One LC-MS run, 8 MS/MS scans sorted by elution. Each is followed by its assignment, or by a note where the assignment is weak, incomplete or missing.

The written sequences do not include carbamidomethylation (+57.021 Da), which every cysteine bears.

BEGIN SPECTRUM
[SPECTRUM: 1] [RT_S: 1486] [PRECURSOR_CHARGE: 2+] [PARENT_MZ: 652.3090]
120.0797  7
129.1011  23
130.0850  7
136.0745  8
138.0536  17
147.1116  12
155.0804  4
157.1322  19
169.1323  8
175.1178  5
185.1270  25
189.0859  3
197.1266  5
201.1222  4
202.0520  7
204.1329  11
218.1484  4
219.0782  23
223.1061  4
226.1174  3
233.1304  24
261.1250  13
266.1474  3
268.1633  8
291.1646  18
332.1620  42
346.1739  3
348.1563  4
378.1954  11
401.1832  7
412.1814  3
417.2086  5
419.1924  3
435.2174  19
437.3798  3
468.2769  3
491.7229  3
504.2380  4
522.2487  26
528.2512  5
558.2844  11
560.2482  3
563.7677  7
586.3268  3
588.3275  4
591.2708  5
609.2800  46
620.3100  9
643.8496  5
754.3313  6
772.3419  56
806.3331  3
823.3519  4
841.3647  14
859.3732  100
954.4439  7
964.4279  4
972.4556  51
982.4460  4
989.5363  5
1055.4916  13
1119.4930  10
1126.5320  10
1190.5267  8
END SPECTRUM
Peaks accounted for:
* 147.1116 = y1
* 204.1329 = y2
* 291.1646 = y3
* 378.1954 = y4
* 435.2174 = y5
* 522.2487 = y6
* 609.2800 = y7
* 772.3419 = y8
* 859.3732 = y9
* 972.4556 = y10
* 1119.4930 = y11
* 560.2482 = y11 2+
* 1190.5267 = y12
* 185.1270 = b2
* 332.1620 = b3
* 129.1011 = y1-H2O
* 130.0850 = y1-NH3
* 417.2086 = y5-H2O
* 504.2380 = y6-H2O
* 591.2708 = y7-H2O
* 754.3313 = y8-H2O
* 841.3647 = y9-H2O
* 954.4439 = y10-H2O
* 1055.4916 = y11-CH4SO
* 528.2512 = y11-CH4SO 2+
* 1126.5320 = y12-CH4SO
* 268.1633 = b3-CH4SO
* 468.2769 = b5-CH4SO
* 157.1322 = a2
* 620.3100 = precursor-CH4SO 2+
* 201.1222 = int(LS)
* 219.0782 = int(AM[Oxidation])
* 233.1304 = int(M[Oxidation]L-CO)
* 261.1250 = int(M[Oxidation]L)
* 348.1563 = int(M[Oxidation]LS)
* 419.1924 = int(AM[Oxidation]LS)
* 136.0745 = immonium Y
Hits:
* IAM[Oxidation]LSYSSGSSGK | firm
Chemical formula: C54H90N14O21S
Precursor error: -7.0 ppm
Protein: Phosphate acetyltransferase (Fjoh_3529, A5FE25)
Neutral mass: 1302.603 Da

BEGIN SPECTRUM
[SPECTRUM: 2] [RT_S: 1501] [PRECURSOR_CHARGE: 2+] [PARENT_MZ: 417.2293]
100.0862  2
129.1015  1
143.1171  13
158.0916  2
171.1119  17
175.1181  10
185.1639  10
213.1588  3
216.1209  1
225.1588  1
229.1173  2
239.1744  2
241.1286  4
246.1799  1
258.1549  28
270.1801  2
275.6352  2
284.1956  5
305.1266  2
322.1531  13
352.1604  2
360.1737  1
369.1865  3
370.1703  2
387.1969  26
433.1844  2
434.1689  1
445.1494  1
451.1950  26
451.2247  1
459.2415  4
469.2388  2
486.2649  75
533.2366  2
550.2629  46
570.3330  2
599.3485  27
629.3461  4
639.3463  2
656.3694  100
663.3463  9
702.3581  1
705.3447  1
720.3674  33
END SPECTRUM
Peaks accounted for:
* 175.1181 = y1
* 322.1531 = y2
* 451.1950 = y3
* 550.2629 = y4
* 275.6352 = y4 2+
* 663.3463 = y5
* 720.3674 = y6
* 171.1119 = b2
* 284.1956 = b3
* 158.0916 = y1-NH3
* 258.1549 = y2-CH4SO
* 305.1266 = y2-NH3
* 387.1969 = y3-CH4SO
* 433.1844 = y3-H2O
* 434.1689 = y3-NH3
* 486.2649 = y4-CH4SO
* 533.2366 = y4-NH3
* 599.3485 = y5-CH4SO
* 656.3694 = y6-CH4SO
* 702.3581 = y6-H2O
* 143.1171 = a2
* 270.1801 = int(GIV)
Hits:
* LGIVEM[Oxidation]R | firm
Chemical formula: C35H64N10O11S
Precursor error: -4.3 ppm
Protein: tRNA-dihydrouridine synthase (Fjoh_1074, A5FL15)
Neutral mass: 832.444 Da

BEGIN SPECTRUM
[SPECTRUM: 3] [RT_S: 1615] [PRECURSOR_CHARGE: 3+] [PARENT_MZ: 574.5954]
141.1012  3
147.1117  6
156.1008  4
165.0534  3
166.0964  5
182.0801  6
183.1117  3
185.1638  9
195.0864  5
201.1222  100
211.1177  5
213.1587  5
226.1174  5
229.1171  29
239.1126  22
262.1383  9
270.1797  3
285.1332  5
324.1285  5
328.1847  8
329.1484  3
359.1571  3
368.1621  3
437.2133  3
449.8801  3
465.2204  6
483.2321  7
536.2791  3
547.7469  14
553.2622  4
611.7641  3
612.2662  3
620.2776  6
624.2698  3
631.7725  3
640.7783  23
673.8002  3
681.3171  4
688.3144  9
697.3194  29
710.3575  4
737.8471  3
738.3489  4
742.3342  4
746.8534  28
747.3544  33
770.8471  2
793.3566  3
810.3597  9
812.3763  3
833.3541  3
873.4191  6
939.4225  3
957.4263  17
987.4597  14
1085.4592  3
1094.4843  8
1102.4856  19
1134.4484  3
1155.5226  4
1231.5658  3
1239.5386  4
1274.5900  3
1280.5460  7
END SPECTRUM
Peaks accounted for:
* 147.1117 = y1
* 536.2791 = y4
* 483.2321 = y8 2+
* 1094.4843 = y9
* 547.7469 = y9 2+
* 612.2662 = y10 2+
* 183.1117 = b2-NH3
* 553.2622 = precursor-CH4SO 3+
Hits:
* KANGQEEM[Oxidation]PANEM[Oxidation]LK | good
Chemical formula: C69H116N20O27S2
Precursor error: -6.8 ppm
Protein: FeS assembly ATPase SufC (Fjoh_1182, A5FKQ6)
Neutral mass: 1720.764 Da

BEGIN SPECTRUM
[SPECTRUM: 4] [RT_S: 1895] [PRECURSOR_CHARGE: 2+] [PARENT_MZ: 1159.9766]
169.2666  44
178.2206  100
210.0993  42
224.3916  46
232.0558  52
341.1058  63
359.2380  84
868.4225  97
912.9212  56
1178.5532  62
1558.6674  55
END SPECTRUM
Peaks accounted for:
* 359.2380 = y3
* 868.4225 = y7
* 1178.5532 = y9
* 1558.6674 = y12
* 341.1058 = b3-H2O
Hits:
* ENDVTSDGYCFYHEQDLAR | tentative
Neutral mass: 2317.939 Da

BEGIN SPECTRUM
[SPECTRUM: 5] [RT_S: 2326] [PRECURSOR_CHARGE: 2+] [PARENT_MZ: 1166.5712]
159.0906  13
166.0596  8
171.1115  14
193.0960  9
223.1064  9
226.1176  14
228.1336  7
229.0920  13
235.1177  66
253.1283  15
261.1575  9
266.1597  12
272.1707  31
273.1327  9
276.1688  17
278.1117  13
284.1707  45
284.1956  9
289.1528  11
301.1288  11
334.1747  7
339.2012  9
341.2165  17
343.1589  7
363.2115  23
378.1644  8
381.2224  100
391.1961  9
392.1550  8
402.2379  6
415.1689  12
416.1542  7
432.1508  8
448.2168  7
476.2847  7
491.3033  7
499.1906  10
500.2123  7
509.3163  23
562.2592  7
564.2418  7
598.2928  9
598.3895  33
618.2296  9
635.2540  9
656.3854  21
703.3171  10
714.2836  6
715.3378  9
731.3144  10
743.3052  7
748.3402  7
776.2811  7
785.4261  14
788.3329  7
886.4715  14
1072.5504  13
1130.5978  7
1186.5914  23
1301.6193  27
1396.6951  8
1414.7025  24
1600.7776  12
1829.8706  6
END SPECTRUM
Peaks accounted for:
* 284.1707 = y2
* 381.2224 = y3
* 509.3163 = y4
* 656.3854 = y5
* 785.4261 = y6
* 886.4715 = y7
* 1072.5504 = y8
* 1186.5914 = y9
* 1301.6193 = y10
* 1414.7025 = y11
* 1600.7776 = y12
* 171.1115 = b2
* 284.1956 = b3
* 341.2165 = b4
* 266.1597 = y2-H2O
* 363.2115 = y3-H2O
* 491.3033 = y4-H2O
* 1396.6951 = y11-H2O
* 715.3378 = b7-NH3
* 229.0920 = int(NN)
* 235.1177 = int(PH)
* 273.1327 = int(NW-CO)
* 276.1688 = int(FK)
* 278.1117 = int(YN)
* 301.1288 = int(NW)
* 334.1747 = int(IGY)
* 343.1589 = int(LDN)
* 378.1644 = int(TEF)
* 392.1550 = int(YNN)
* 415.1689 = int(NNW)
* 416.1542 = int(DNW)
* 448.2168 = int(IGYN)
* 564.2418 = int(WTEF)
* 159.0906 = immonium W
Hits:
* GIIGYNNWLDNWTEFKPHK | firm
Chemical formula: C110H154N28O29
Precursor error: -6.8 ppm
Protein: T9SS C-terminal target domain-containing protein (Fjoh_3194, A5FF07)
Neutral mass: 2331.128 Da

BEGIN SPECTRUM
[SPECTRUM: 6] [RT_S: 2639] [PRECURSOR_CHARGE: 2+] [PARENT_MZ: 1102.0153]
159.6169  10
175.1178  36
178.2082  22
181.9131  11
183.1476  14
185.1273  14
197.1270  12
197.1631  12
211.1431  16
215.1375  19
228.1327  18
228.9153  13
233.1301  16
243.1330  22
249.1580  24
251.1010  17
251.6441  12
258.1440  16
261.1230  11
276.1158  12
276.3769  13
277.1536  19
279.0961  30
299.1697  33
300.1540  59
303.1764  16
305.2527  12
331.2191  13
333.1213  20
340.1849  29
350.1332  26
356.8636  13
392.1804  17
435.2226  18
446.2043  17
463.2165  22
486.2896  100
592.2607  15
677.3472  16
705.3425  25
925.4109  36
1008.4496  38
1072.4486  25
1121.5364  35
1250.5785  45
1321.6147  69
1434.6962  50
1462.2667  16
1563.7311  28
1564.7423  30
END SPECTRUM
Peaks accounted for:
* 175.1178 = y1
* 303.1764 = y2
* 925.4109 = y7
* 1072.4486 = y8
* 185.1273 = b2
* 300.1540 = b3
* 463.2165 = b4
* 705.3425 = b6
* 1008.4496 = y8-CH4SO
* 1121.5364 = y9-CH4SO
* 1250.5785 = y10-CH4SO
* 1321.6147 = y11-CH4SO
* 1434.6962 = y12-CH4SO
* 1563.7311 = y13-CH4SO
* 435.2226 = a4
* 677.3472 = a6
* 1564.7423 = y13-CH4SO 13C
Hits:
* IADYLELAELM[Oxidation]CYDALQR | good
Chemical formula: C96H151N23O32S2
Precursor error: -8.0 ppm
Protein: succinate dehydrogenase (Fjoh_3325, A5FEM1)
Neutral mass: 2202.016 Da

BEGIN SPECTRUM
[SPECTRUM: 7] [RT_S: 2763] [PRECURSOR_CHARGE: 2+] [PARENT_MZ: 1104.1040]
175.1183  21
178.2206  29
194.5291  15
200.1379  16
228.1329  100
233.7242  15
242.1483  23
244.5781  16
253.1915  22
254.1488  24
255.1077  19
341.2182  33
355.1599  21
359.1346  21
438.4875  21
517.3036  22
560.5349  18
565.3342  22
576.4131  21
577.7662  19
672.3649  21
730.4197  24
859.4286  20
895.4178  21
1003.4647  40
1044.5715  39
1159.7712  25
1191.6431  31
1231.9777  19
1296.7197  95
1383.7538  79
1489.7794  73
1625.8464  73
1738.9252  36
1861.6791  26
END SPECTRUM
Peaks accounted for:
* 175.1183 = y1
* 517.3036 = y4
* 730.4197 = y6
* 1296.7197 = y11
* 1383.7538 = y12
* 1625.8464 = y15
* 1738.9252 = y16
* 228.1329 = b2
* 341.2182 = b3
* 565.3342 = b5-NH3
* 200.1379 = a2
* 242.1483 = int(IQ)
Hits:
* LNIQIGNASPNELLNVLTQR | good
Chemical formula: C95H163N29O31
Precursor error: -6.1 ppm
Protein: ABC transporter related (Fjoh_5049, A5F9S2)
Neutral mass: 2206.193 Da

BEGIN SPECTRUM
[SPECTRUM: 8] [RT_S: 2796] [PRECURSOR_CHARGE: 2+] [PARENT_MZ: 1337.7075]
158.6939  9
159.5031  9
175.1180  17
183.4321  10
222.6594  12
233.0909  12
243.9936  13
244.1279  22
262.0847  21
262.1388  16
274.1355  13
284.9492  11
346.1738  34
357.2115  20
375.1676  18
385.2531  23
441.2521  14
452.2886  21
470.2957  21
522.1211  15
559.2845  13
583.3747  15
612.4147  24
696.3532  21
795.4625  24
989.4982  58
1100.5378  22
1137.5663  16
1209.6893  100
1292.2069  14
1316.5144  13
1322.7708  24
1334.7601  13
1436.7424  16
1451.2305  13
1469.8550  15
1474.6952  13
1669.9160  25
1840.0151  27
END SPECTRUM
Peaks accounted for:
* 175.1180 = y1
* 385.2531 = y3
* 612.4147 = y5
* 1209.6893 = y11
* 1322.7708 = y12
* 1669.9160 = y15
* 1840.0151 = y17
* 262.0847 = b3
* 375.1676 = b4
Hits:
* GGM[Oxidation]IVDVFGIEAFLPGSQIDVKPIR | good
Chemical formula: C122H196N30O35S
Precursor error: -7.3 ppm
Protein: 30S ribosomal protein S1 (rpsA, A5FG81)
Neutral mass: 2673.400 Da
Probably co-isolated: TAAILLETIQGGAGFIQPENNFLQK (2+), giving b3 244.1279, b4 357.2115, b5 470.2957, b6 583.3747, y8 989.4982

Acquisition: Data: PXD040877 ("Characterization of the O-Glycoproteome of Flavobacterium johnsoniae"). The sample was obtained from Flavobacterium johnsoniae UW101. Recorded for this sample: strain: UW101; material: soluble fraction; extract: SDS-PAGE gel bands, trypsin digest. Digestion: trypsin. Spectra were acquired on Orbitrap Fusion Lumos.